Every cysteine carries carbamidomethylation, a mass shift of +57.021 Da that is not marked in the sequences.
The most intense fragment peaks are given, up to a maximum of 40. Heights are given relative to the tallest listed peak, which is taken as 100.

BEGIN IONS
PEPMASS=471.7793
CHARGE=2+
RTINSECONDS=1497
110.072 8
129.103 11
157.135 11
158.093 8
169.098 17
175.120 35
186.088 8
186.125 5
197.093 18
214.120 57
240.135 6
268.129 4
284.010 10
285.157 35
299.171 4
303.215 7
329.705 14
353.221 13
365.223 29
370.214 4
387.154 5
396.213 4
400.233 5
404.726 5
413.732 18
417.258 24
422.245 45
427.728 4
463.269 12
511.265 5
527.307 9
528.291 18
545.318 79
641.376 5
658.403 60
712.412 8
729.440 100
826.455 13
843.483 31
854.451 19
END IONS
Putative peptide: VNALQNKR
Confidence: 0.99
Chemical formula: C39H71N15O12
Bond coverage: 7 of 7
Source protein: THO complex subunit 2 (THOC2, Q8NI27)
Species: Homo sapiens
Observed mass: 941.544 Da
Fragment ions: y1-17 (158.093), y1 (175.120), int(NA) (186.088), a2 (186.125), b2-17 (197.093), b2 (214.120), b3-17 (268.129), b3 (285.157), int(NAL) (299.171), y2 (303.215), y5^2 (329.705), y6^2 (365.223), y3-17 (400.233), y7-17^2 (413.732), y3 (417.258), y7^2 (422.245), prec-17^2 (463.269), y4-18 (527.307), y4-17 (528.291), y4 (545.318), y5-17 (641.376), y5 (658.403), y6-17 (712.412), y6 (729.440), y7-17 (826.455), y7 (843.483)

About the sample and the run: The sample originates from Homo sapiens. Fragmentation mode: HCD.